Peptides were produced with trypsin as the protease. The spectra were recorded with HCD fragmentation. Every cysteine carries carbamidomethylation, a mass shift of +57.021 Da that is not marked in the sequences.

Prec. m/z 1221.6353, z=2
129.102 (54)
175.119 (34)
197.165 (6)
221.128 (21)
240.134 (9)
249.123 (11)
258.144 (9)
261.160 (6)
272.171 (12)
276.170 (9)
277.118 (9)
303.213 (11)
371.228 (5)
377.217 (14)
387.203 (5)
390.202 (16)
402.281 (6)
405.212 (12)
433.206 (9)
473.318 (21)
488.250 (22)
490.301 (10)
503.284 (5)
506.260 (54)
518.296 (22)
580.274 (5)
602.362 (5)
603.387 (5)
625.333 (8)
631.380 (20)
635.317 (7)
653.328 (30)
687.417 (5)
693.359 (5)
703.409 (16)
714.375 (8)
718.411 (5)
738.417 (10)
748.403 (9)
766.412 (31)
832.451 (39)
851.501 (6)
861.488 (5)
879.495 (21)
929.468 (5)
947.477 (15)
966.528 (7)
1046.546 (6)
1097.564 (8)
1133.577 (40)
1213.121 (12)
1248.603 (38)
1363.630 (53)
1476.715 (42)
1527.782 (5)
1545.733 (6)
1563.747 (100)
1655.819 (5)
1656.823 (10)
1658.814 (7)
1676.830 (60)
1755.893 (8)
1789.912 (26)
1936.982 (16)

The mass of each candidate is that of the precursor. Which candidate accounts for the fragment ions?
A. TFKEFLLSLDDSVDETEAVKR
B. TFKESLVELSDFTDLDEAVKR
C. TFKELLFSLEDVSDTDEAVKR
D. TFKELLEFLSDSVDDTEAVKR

It is A, TFKEFLLSLDDSVDETEAVKR. The counts of b and y ions that match are 25 for A, 11 for B, 15 for C and 12 for D.

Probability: 0.99
Peak annotations: 175.12 y(1) | 303.21 y(2) | 402.28 y(3) | 473.32 y(4) | 602.36 y(5) | 703.41 y(6) | 832.45 y(7) | 947.48 y(8) | 1046.55 y(9) | 1133.58 y(10) | 1248.60 y(11) | 1363.63 y(12) | 1476.72 y(13) | 1563.75 y(14) | 1676.83 y(15) | 1789.91 y(16) | 1936.98 y(17) | 1097.56 y(19)(2+) | 249.12 b(2) | 377.22 b(3) | 506.26 b(4) | 653.33 b(5) | 766.41 b(6) | 879.50 b(7) | 966.53 b(8) | 929.47 y(8)-H2O | 1545.73 y(14)-H2O | 1658.81 y(15)-H2O | 488.25 b(4)-H2O | 635.32 b(5)-H2O | 748.40 b(6)-H2O | 861.49 b(7)-H2O | 221.13 a(2) | 625.33 a(5) | 738.42 a(6) | 851.50 a(7) | 240.13 internal KE-H2O | 258.14 internal KE | 261.16 internal FL | 276.17 internal FK | 277.12 internal EF | 387.20 internal FKE-H2O | 390.20 internal EFL | 405.21 internal FKE | 503.28 internal EFLL | 518.30 internal KEFL